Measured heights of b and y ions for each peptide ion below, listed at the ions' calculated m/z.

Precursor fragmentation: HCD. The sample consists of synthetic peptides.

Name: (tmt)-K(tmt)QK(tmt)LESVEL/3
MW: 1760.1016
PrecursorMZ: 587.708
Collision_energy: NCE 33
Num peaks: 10
132.102 713 y1
261.145 285 y2
294.218 428 b1++
358.247 571 b2++
536.876 428 b3++
593.418 285 b4++
657.939 713 b5++
701.455 999 b6++
750.990 856 b7++
815.511 999 b8++

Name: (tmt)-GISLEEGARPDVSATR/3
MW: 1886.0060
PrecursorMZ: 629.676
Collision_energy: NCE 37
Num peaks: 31
175.119 649 y1
276.167 50 y2
287.192 160 b1
347.204 40 y3
373.196 110 y7++
400.276 200 b2
434.236 140 y4
451.246 40 y8++
486.765 10 y9++
487.308 340 b3
515.275 759 y10++
533.304 919 y5
571.822 300 b9++
579.797 470 y11++
600.392 400 b4
644.318 40 y12++
648.331 130 y6
677.862 999 b11++
700.860 40 y13++
727.396 180 b12++
729.434 599 b5
744.376 170 y14++
745.384 959 y7
770.912 300 b13++
800.918 70 y15++
806.431 260 b14++
856.954 270 b15++
858.477 370 b6
915.498 170 b7
986.536 110 b8
1029.544 20 y10

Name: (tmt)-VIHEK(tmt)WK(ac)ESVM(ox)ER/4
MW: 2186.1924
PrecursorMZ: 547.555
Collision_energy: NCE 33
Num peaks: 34
175.119 180 y1
275.636 10 y4++
290.194 509 b3++
304.162 70 y2
319.152 20 y5++
329.239 170 b1
354.716 420 b4++
355.899 639 b5+++
417.925 270 b6+++
442.323 629 b2
451.197 150 y3
468.726 40 y7++
474.627 999 b7+++
517.641 839 b8+++
533.345 789 b5++
546.652 280 b9+++
550.265 130 y4
561.766 50 y8++
579.382 220 b3
579.675 40 b10+++
582.633 20 y11+++
626.384 220 b6++
628.687 30 b11+++
637.297 390 y5
671.701 30 b12+++
711.437 110 b7++
740.395 170 y9++
766.340 430 y6
775.958 70 b8++
804.916 170 y10++
819.474 40 b9++
873.446 70 y11++
936.445 140 y7
1122.525 50 y8

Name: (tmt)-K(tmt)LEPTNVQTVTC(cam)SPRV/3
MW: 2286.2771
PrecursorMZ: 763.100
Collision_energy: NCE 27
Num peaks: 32
118.086 10 y1
186.124 20 y3++
294.218 50 b1++
350.760 50 b2++
371.240 90 y3
415.281 999 b3++
458.272 90 y4
463.807 70 b4++
514.331 220 b5++
524.266 20 y9++
571.353 699 b6++
587.428 40 b1
618.303 140 y5
620.887 819 b7++
684.916 739 b8++
700.512 30 b2
719.350 410 y6
729.872 90 y13++
735.440 440 b9++
784.974 170 b10++
818.419 230 y7
829.555 200 b3
835.498 80 b11++
919.467 420 y8
959.029 50 b13++
1027.655 20 b5
1047.525 370 y9
1141.698 60 b6
1146.594 80 y10
1240.767 50 b7
1260.636 60 y11
1458.737 140 y13

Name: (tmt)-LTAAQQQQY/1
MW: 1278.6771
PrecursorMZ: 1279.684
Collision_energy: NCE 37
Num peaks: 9
182.081 40 y1
310.140 20 y2
343.254 729 b1
444.302 869 b2
515.339 999 b3
586.376 829 b4
714.435 500 b5
842.493 220 b6
970.552 60 b7